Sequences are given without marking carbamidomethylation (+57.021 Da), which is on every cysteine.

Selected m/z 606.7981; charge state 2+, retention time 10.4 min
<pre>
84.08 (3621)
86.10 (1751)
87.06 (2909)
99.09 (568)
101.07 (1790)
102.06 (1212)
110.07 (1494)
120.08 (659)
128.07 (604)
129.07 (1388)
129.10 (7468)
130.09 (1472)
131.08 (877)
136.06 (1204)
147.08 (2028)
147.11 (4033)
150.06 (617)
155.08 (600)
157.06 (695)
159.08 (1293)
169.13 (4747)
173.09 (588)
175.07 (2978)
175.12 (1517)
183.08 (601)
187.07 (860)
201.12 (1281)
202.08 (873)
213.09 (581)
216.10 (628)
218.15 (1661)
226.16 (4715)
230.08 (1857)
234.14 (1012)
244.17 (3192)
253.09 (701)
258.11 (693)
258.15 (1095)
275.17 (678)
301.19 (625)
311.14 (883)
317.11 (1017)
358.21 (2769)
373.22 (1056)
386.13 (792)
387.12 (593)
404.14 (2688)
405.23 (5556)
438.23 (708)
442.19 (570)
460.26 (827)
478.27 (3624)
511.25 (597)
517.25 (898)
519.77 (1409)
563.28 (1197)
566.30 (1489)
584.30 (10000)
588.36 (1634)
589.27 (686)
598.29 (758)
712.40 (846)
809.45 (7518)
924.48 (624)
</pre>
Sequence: SSNDPKPEGGPK
P(correct): 99%
Modified residues: none; Formula: C50H81N15O20; Calculated monoisotopic mass: 1211.5782 Da; Explained intensity: 69%; Cleavages seen: 10 of 11
Identified fragments: 147.11 is y1, 244.17 is y2, 301.19 is y3, 358.21 is y4, 584.30 is y6, 712.40 is y7, 809.45 is y8, 405.23 is y8++, 924.48 is y9, 519.77 is y10++, 563.28 is y11++, 175.07 is b2, 404.14 is b4, 129.10 is y1-H2O, 130.09 is y1-NH3, 226.16 is y2-H2O, 566.30 is y6-H2O, 511.25 is y10-NH3++, 157.06 is b2-H2O, 386.13 is b4-H2O, 387.12 is b4-NH3, 147.08 is a2, 598.29 is prec-NH3++, 155.08 is internal GP, 159.08 is internal EG-CO, 187.07 is internal EG, 202.08 is internal SN, 213.09 is internal DP, 230.08 is internal ND, 317.11 is internal SND, 438.23 is internal DPKP, 84.08 is K-NH3 immonium, 87.06 is N immonium, 102.06 is E immonium

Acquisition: Species in the dataset: Caenorhabditis elegans and Homo sapiens. Enzyme used for proteolysis: trypsin. Fragmentation by HCD; spectra measured on Q Exactive HF.